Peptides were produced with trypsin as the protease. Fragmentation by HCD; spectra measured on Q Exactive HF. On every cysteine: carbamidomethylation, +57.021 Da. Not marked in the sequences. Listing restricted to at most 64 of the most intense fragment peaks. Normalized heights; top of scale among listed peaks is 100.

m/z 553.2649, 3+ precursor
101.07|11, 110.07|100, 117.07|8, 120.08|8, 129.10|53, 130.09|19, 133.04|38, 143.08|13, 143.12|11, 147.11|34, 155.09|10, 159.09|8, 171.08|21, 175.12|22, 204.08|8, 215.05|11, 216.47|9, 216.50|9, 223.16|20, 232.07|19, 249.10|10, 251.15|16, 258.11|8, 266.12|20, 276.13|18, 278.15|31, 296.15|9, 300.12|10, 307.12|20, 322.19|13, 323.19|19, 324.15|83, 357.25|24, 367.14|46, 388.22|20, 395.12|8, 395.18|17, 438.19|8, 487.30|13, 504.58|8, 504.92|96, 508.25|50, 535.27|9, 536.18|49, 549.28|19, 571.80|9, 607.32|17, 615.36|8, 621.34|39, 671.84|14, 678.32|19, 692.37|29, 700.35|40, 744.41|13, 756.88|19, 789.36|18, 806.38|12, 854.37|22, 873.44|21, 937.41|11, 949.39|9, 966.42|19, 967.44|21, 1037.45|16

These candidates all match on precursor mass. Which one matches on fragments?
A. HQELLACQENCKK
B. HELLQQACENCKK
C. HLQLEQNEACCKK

Candidate A. Matched b and y ion counts: 10 for A, 5 for B and 4 for C.

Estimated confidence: 99%
Ion assignments: Imm-Q 101.07, Imm-H 110.07, y_1-H2O 129.10, y_1-NH3 130.09, Imm-C(cam) 133.04, y_1 147.11, b_2-NH3 249.10, b_2 266.12, y_6-NH3++ 395.18, b_4 508.25, y_4 549.28, b_5 621.34, y_5 678.32, b_6 692.37, y_6-NH3 789.36, y_6 806.38, y_7-NH3 949.39, y_7 966.42, y_8 1037.45